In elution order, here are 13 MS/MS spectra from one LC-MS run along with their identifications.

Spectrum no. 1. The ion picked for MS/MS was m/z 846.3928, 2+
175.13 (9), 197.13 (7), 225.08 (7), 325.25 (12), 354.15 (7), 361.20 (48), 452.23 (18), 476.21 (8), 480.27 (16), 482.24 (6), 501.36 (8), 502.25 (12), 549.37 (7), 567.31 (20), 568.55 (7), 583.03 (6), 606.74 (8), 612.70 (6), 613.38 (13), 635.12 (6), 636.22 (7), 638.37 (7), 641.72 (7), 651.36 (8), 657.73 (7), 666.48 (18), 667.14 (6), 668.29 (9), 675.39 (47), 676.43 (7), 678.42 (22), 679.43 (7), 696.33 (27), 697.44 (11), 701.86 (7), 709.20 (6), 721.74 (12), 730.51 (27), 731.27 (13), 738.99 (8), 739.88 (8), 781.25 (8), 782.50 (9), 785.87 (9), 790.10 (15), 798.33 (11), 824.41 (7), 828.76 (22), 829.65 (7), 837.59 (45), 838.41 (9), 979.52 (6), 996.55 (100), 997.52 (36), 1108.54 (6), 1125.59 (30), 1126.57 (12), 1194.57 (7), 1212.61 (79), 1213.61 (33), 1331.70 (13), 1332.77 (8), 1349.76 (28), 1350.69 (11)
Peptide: LTQHSEPTGQHDGER 0.99
Modifications: none | Intensity explained: 72% | Order not fixed by the main ion series: T2-Q3, P7-T8, G9-Q10, G13-E14
Fragment assignments: 175.13 = y1, 197.13 = b2-H2O, 325.25 = b3-H2O, 361.20 = y3, 476.21 = y4, 480.27 = b4, 549.37 = b5-H2O, 567.31 = b5, 613.38 = y5, 666.48 = b12++ or y12-H2O++, 675.39 = y12++, 678.42 = b6-H2O, 696.33 = b6, 697.44 = b6 iso1, 730.51 = y13-H2O++, 790.10 = y14++, 798.33 = y7, 837.59 = precursor-H2O++, 979.52 = y9-NH3, 996.55 = y9, 997.52 = y9 iso1, 1108.54 = y10-NH3, 1125.59 = y10, 1126.57 = y10 iso1, 1194.57 = y11-H2O, 1212.61 = y11, 1213.61 = y11 iso1, 1331.70 = b12, 1332.77 = b12 iso1, 1349.76 = y12, 1350.69 = y12 iso1

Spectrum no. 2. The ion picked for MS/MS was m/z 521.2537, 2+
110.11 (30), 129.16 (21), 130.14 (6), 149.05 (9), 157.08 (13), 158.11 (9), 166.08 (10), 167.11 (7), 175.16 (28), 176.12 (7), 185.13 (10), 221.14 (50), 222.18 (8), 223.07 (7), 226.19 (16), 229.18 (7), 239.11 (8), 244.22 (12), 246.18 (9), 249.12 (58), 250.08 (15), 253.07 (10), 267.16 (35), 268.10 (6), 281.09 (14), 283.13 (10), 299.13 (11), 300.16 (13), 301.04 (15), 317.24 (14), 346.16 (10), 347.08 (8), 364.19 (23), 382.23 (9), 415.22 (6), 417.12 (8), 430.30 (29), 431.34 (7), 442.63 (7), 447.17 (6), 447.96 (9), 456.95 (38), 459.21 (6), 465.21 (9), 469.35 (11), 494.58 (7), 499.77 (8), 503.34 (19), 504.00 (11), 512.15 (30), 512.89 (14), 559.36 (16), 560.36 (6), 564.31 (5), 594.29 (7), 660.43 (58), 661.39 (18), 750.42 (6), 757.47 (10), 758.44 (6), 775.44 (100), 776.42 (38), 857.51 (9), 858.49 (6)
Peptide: EHDTELAAR 0.99
Modifications: none | Intensity explained: 61% | Order not fixed by the main ion series: none
Fragment assignments: 110.11 = immonium H, 157.08 = y1-H2O, 175.16 = y1, 229.18 = y2-NH3, 239.11 = a2, 246.18 = y2, 249.12 = b2-H2O, 267.16 = b2, 299.13 = y3-H2O, 300.16 = y3-NH3, 317.24 = y3, 364.19 = b3-H2O, 382.23 = b3, 430.30 = y4, 431.34 = y4 iso1, 456.95 = y8++, 465.21 = b4-H2O, 512.15 = precursor-H2O++, 559.36 = y5, 560.36 = y5 iso1, 594.29 = b5-H2O, 660.43 = y6, 661.39 = y6 iso1, 757.47 = y7-H2O, 775.44 = y7, 776.42 = y7 iso1

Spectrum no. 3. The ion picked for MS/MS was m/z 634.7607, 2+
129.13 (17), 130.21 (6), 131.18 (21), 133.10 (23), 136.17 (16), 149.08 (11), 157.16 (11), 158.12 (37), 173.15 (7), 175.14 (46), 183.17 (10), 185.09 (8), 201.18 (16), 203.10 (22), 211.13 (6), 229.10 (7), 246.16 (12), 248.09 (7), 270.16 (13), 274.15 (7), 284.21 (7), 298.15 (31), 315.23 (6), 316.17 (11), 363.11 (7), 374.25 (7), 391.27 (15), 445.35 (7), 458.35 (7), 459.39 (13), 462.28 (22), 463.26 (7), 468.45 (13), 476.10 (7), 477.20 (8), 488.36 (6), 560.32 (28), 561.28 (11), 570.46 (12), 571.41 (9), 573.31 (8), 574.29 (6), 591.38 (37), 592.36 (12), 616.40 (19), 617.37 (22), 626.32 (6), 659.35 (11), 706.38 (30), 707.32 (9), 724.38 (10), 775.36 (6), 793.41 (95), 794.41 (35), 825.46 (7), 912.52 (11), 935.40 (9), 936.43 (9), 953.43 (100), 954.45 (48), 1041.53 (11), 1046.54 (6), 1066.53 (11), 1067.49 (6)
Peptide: DSLC(+57.02)SDEASER 0.99
Modifications: carbamidomethylation on C4 | Intensity explained: 62% | Order not fixed by the main ion series: D1-S2, S9-R11
Fragment assignments: 157.16 = y1-H2O, 158.12 = y1-NH3, 175.14 = y1 or a2, 185.09 = b2-H2O, 203.10 = b2, 298.15 = b3-H2O, 316.17 = b3, 374.25 = y3-NH3, 391.27 = y3, 445.35 = y4-NH3, 458.35 = b4-H2O, 462.28 = y4, 463.26 = y4 iso1, 476.10 = b4, 477.20 = y8++, 573.31 = y5-H2O, 591.38 = y5, 592.36 = y5 iso1, 706.38 = y6, 707.32 = y6 iso1, 775.36 = y7-H2O, 793.41 = y7, 794.41 = y7 iso1, 935.40 = y8-H2O, 936.43 = y8-NH3, 953.43 = y8, 954.45 = y8 iso1, 1066.53 = y9, 1067.49 = y9 iso1

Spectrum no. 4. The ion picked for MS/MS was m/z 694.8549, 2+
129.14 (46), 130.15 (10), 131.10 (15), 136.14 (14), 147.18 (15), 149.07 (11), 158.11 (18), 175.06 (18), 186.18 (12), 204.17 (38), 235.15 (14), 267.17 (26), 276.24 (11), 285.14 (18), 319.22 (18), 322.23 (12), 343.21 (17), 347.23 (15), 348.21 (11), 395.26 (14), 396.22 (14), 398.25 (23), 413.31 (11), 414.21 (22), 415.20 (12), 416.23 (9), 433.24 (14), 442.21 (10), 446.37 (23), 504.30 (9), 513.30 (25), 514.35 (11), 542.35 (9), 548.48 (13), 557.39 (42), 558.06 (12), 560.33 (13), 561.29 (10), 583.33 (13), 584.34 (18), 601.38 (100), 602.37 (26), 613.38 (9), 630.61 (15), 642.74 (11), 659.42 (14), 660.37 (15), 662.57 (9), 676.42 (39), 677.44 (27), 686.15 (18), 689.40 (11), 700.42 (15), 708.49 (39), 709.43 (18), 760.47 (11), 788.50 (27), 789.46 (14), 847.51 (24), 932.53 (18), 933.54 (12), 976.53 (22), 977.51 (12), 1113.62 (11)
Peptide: KFHEFVPANDGK 0.99
Modifications: none | Intensity explained: 47% | Order not fixed by the main ion series: K1-F2
Fragment assignments: 129.14 = y1-H2O, 147.18 = y1, 186.18 = y2-H2O, 204.17 = y2, 276.24 = b2, 319.22 = y3, 395.26 = b3-H2O, 396.22 = b3-NH3, 413.31 = b3, 433.24 = y4, 504.30 = y5, 542.35 = b4, 557.39 = y10++, 583.33 = y6-H2O, 601.38 = y6, 602.37 = y6 iso1, 686.15 = precursor-H2O++, 689.40 = b5, 700.42 = y7, 760.47 = a6, 788.50 = b6, 789.46 = b6 iso1, 847.51 = y8, 976.53 = y9, 977.51 = y9 iso1, 1113.62 = y10

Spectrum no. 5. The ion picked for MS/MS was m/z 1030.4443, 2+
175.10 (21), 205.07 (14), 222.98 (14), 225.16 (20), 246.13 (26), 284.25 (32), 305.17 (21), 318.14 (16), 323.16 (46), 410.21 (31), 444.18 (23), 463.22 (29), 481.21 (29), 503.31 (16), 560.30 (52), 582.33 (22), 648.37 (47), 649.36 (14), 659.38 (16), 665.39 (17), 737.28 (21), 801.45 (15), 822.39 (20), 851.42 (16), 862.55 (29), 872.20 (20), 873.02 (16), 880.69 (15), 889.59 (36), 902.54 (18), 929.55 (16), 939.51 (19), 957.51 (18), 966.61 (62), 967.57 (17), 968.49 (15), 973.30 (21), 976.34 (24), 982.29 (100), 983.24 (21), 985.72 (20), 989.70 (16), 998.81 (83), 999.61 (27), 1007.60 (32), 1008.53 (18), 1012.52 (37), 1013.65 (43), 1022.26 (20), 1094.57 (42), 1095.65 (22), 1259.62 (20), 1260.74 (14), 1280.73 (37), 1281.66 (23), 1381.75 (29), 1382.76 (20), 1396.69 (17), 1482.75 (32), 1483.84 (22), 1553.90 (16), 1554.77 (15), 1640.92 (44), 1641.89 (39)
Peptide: M(+15.99)GIC(+57.02)GEHGGDPATIGFC(+57.02)HK 0.99
Modifications: oxidation on M1, carbamidomethylation on C4 and carbamidomethylation on C17 | Intensity explained: 15% | Order not fixed by the main ion series: M1-G2, C4-E6, G8-A12, T13-I14, G15-F16, H18-K19
Fragment assignments: 205.07 = b2, 284.25 = y2, 318.14 = b3, 444.18 = y3, 648.37 = y5, 649.36 = y5 iso1, 801.45 = b7, 862.55 = y7, 872.20 = y16++, 1259.62 = y12, 1260.74 = y12 iso1, 1396.69 = y13

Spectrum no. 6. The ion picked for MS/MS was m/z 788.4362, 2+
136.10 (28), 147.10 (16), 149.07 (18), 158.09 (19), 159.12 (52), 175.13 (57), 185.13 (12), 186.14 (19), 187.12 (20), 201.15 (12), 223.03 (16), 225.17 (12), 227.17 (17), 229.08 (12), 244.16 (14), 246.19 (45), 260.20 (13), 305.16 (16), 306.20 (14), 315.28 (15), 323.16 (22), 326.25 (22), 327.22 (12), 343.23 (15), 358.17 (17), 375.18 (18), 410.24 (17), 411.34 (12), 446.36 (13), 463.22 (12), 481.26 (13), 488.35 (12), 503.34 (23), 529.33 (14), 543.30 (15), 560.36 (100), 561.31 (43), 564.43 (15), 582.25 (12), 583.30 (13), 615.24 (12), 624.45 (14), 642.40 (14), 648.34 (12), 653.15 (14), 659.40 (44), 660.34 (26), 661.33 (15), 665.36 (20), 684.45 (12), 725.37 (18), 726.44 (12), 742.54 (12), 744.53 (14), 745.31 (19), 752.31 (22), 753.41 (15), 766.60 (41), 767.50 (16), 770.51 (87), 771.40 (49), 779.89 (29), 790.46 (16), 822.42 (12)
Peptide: SRYGTAAVGGLVTPAR 0.90
Modifications: none | Intensity explained: 27% | Order not fixed by the main ion series: S1-R2, Y3-V8, G9-L11, V12-T13
Fragment assignments: 136.10 = immonium Y, 158.09 = y1-NH3, 175.13 = y1, 227.17 = b2-NH3, 244.16 = b2, 246.19 = y2, 326.25 = y3-NH3, 343.23 = y3, 446.36 = b4-H2O, 543.30 = y5, 770.51 = y8, 771.40 = y8 iso1

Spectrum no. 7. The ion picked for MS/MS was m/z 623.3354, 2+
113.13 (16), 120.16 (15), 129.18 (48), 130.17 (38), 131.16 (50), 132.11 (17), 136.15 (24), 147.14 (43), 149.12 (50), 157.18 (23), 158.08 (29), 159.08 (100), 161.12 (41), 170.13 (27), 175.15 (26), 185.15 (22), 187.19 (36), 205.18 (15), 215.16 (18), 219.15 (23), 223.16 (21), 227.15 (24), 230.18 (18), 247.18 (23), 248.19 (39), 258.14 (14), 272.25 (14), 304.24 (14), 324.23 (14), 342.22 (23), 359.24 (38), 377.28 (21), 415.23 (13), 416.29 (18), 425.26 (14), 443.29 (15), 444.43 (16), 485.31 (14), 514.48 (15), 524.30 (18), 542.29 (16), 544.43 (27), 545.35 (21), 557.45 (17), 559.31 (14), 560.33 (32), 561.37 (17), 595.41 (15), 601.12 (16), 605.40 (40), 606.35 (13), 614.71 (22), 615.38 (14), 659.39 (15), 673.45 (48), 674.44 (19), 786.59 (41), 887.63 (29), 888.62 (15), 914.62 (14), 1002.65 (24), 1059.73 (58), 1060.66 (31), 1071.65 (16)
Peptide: WGDTIEQLRK 0.99
Modifications: none | Intensity explained: 29% | Order not fixed by the main ion series: L8-R9
Fragment assignments: 129.18 = y1-H2O, 147.14 = y1, 359.24 = b3, 416.29 = y3, 444.43 = y7++, 544.43 = y4, 673.45 = y5, 674.44 = y5 iso1, 786.59 = y6, 887.63 = y7, 888.62 = y7 iso1, 1002.65 = y8, 1059.73 = y9, 1060.66 = y9 iso1, 1071.65 = a9

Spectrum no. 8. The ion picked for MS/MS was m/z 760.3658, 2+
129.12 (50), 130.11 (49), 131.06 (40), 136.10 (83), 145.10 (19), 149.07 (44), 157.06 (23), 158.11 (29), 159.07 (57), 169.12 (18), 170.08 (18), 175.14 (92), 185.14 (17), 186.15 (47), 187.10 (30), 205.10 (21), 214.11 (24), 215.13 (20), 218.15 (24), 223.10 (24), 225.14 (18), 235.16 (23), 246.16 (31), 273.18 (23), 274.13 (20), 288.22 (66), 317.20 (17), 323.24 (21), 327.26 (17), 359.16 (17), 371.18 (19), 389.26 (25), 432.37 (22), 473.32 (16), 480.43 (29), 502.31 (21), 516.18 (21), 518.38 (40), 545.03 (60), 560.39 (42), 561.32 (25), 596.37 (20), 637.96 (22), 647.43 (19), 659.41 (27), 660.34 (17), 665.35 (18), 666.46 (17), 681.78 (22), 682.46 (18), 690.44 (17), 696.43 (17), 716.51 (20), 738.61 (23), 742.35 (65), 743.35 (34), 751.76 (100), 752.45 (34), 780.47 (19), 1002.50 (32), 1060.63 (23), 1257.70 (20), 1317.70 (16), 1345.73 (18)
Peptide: NMADELRGDETLR 0.99
Modifications: none | Intensity explained: 33% | Order not fixed by the main ion series: N1-M2, L6-R7, G8-D9
Fragment assignments: 158.11 = y1-NH3, 175.14 = y1, 218.15 = a2, 246.16 = b2, 288.22 = y2, 317.20 = b3, 389.26 = y3, 480.43 = y8++, 518.38 = y4, 545.03 = y9++, 637.96 = y11++, 690.44 = y6, 751.76 = precursor-H2O++, 1002.50 = b9, 1257.70 = y11-NH3, 1317.70 = a12, 1345.73 = b12

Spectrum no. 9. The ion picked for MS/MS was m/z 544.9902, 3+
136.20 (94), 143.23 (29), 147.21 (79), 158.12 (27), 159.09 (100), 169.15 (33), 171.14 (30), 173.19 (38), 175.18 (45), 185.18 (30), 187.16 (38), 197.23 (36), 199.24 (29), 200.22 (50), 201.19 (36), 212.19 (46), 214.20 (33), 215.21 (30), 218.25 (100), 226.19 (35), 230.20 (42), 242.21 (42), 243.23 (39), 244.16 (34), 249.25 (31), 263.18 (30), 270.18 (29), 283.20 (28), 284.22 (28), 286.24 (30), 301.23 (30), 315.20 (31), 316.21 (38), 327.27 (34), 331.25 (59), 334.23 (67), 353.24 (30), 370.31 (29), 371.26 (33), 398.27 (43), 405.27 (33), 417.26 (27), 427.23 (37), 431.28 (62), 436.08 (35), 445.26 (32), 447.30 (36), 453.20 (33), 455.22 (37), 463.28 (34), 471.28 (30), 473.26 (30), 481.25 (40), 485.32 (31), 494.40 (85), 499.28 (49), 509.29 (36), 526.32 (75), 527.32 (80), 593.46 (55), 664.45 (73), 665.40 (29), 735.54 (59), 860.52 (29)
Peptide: VNKKLEWAAVYIAK 0.99
Modifications: none | Intensity explained: 31% | Order not fixed by the main ion series: V1-N2, K3-W7
Fragment assignments: 136.20 = immonium Y, 147.21 = y1, 159.09 = immonium W, 200.22 = y2-H2O, 214.20 = b2, 218.25 = y2, 331.25 = y3, 485.32 = b8++, 494.40 = y4, 593.46 = y5, 664.45 = y6, 665.40 = y6 iso1, 735.54 = y7

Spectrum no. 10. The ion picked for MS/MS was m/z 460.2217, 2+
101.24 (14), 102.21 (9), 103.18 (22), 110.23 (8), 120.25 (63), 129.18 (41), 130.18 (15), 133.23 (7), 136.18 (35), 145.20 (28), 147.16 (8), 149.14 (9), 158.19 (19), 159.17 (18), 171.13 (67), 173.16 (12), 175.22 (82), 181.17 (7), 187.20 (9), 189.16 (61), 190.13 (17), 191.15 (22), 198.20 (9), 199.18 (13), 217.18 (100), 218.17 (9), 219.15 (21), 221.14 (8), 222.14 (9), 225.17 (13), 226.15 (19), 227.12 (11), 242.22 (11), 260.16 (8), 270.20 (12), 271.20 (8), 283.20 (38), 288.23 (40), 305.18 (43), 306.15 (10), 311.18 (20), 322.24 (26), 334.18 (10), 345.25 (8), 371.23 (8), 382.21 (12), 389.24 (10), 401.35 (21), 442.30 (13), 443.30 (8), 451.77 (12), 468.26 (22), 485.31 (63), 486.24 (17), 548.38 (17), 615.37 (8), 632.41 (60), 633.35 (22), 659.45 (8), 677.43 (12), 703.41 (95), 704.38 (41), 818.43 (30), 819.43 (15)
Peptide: TDAFYFR 0.99
Modifications: none | Intensity explained: 58% | Order not fixed by the main ion series: none
Fragment assignments: 120.25 = immonium F, 136.18 = immonium Y, 158.19 = y1-NH3, 175.22 = y1, 189.16 = a2, 199.18 = b2-H2O, 217.18 = b2, 260.16 = a3, 270.20 = b3-H2O, 288.23 = b3, 305.18 = y2-NH3, 322.24 = y2, 468.26 = y3-NH3, 485.31 = y3, 486.24 = y3 iso1, 615.37 = y4-NH3, 632.41 = y4, 633.35 = y4 iso1, 703.41 = y5, 704.38 = y5 iso1, 818.43 = y6, 819.43 = y6 iso1

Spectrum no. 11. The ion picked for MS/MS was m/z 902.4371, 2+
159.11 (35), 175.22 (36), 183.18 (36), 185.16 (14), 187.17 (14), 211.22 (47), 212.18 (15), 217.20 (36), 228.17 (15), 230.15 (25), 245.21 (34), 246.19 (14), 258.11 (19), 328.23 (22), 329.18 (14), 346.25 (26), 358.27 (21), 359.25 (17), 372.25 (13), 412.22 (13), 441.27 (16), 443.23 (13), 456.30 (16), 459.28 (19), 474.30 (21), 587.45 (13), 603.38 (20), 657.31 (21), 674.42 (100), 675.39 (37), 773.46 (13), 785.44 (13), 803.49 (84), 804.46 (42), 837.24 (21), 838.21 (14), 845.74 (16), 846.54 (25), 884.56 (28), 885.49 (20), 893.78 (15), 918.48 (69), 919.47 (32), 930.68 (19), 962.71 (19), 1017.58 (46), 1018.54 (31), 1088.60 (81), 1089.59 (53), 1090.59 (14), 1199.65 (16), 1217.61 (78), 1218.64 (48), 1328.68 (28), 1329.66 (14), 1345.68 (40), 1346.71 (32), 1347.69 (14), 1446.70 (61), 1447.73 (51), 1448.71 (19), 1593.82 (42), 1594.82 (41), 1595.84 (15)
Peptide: LPFTQEAVDEPSWER 0.99
Modifications: none | Intensity explained: 68% | Order not fixed by the main ion series: L1-P2, P11-E14
Fragment assignments: 159.11 = immonium W, 175.22 = y1, 183.18 = a2, 211.22 = b2, 358.27 = b3, 441.27 = b4-H2O, 459.28 = b4, 587.45 = b5, 657.31 = y5-NH3, 674.42 = y5, 675.39 = y5 iso1, 785.44 = y6-H2O, 803.49 = y6, 804.46 = y6 iso1, 893.78 = precursor-H2O++, 918.48 = y7, 919.47 = y7 iso1, 1017.58 = y8, 1018.54 = y8 iso1, 1088.60 = y9, 1089.59 = y9 iso1, 1199.65 = y10-H2O or a11, 1217.61 = y10, 1218.64 = y10 iso1, 1328.68 = y11-NH3, 1329.66 = y11-NH3 iso1, 1345.68 = y11, 1346.71 = y11 iso1, 1446.70 = y12, 1447.73 = y12 iso1, 1593.82 = y13, 1594.82 = y13 iso1

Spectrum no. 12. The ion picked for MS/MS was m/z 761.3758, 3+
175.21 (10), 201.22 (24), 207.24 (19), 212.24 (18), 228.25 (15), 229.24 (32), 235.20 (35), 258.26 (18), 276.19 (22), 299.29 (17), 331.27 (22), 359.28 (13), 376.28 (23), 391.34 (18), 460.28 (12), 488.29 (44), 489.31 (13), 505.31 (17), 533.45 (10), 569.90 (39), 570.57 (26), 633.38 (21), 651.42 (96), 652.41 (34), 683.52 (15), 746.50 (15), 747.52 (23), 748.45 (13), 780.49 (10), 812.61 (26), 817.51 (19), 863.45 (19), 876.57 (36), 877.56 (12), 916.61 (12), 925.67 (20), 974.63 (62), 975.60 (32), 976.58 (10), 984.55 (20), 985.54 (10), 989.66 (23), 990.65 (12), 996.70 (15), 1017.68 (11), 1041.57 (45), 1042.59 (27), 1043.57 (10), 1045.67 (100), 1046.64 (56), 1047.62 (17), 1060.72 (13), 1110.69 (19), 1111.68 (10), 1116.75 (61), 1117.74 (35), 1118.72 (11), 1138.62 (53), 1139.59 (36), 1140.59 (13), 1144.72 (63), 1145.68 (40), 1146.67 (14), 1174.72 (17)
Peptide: VELFDRVDAVPGGFEPYDEK 0.98
Modifications: none | Intensity explained: 52% | Order not fixed by the main ion series: V1-E2, L3-D8, G13-F14, P16-Y17, E19-K20
Fragment assignments: 201.22 = a2, 229.24 = b2, 258.26 = y2-H2O, 276.19 = y2, 391.34 = y3, 569.90 = y10++, 633.38 = y5-H2O, 651.42 = y5, 652.41 = y5 iso1, 780.49 = y6, 974.63 = b8, 975.60 = b8 iso1, 984.55 = y8, 985.54 = y8 iso1, 1017.68 = a9, 1041.57 = y9, 1042.59 = y9 iso1, 1045.67 = b9, 1046.64 = b9 iso1, 1138.62 = y10, 1139.59 = y10 iso1, 1144.72 = b10, 1145.68 = b10 iso1

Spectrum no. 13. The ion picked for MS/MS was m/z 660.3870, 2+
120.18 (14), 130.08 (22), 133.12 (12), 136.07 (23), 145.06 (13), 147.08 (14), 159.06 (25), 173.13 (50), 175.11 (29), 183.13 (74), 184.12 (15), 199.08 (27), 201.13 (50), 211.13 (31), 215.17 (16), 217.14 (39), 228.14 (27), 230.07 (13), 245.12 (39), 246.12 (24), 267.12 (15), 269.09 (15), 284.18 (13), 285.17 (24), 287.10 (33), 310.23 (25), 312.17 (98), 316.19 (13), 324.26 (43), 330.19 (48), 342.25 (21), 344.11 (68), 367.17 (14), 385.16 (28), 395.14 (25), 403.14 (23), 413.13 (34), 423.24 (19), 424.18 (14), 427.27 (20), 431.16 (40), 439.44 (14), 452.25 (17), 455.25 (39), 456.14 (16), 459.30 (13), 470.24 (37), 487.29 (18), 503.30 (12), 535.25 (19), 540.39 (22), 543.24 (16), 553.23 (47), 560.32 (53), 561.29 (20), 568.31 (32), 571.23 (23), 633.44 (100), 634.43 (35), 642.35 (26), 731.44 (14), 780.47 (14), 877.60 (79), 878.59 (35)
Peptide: LSELPFPLLYK 0.99
Modifications: none | Intensity explained: 42% | Order not fixed by the main ion series: L1-S2, P7-L8
Fragment assignments: 120.18 = immonium F, 130.08 = y1-NH3, 136.07 = immonium Y, 147.08 = y1, 173.13 = a2, 183.13 = b2-H2O, 201.13 = b2, 310.23 = y2, 312.17 = b3-H2O, 330.19 = b3, 423.24 = y3, 439.44 = y7++, 540.39 = b5, 560.32 = y9++, 633.44 = y5, 634.43 = y5 iso1, 780.47 = y6, 877.60 = y7, 878.59 = y7 iso1

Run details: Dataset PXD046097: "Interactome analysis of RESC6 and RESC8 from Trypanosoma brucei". Sample organism: Trypanosoma brucei. Sample details: strain: procyclic form 29-13; material: mitochondrial extract; extract: streptavidin pulldown of biotinylated proteins; genotype: RESC8-TurboID, RESC14 RNAi. Enzyme used for proteolysis: trypsin. Fragment spectra were generated by HCD and measured on Orbitrap Fusion Lumos. Fragment masses are of low resolution, good to about 0.5 m/z.